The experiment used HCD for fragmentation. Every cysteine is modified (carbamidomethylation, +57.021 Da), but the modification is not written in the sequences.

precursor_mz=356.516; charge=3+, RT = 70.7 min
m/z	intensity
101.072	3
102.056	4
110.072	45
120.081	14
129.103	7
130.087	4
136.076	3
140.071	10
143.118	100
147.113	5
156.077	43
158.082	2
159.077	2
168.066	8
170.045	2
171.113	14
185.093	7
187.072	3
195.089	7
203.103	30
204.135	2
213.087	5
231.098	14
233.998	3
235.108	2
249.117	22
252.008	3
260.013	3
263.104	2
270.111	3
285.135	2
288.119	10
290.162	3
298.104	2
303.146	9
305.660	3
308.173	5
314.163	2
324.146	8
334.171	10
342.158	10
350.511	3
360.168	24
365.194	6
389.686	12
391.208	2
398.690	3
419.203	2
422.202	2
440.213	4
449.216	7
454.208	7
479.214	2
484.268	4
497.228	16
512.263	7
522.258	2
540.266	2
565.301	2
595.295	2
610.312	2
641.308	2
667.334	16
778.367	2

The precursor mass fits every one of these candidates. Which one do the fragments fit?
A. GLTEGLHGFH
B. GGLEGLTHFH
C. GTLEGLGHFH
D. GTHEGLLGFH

Answer: A
Matches (b and y ions) = 12 for A, 2 for B, 10 for C and 4 for D.

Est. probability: 0.99
Peak labels: 156.077: y1, 303.146: y2, 360.168: y3, 497.228: y4, 249.117: y4++, 610.312: y5, 305.660: y5++, 667.334: y6, 334.171: y6++, 398.690: y7++, 449.216: y8++, 171.113: b2, 285.135: y2-H2O, 342.158: y3-H2O, 479.214: y4-H2O, 778.367: y7-H2O, 389.686: y7-H2O++, 440.213: b5-H2O, 143.118: a2, 350.511: precursor-H2O+++, 159.077: internal-EG-CO, 187.072: internal-EG, 195.089: internal-HG, 203.103: internal-TE-CO, 213.087: internal-TE-H2O, 231.098: internal-TE, 270.111: internal-TEG-H2O, 288.119: internal-TEG, 308.173: internal-GLH, 365.194: internal-GLHG, 102.056: Imm-E, 110.072: Imm-H, 120.081: Imm-F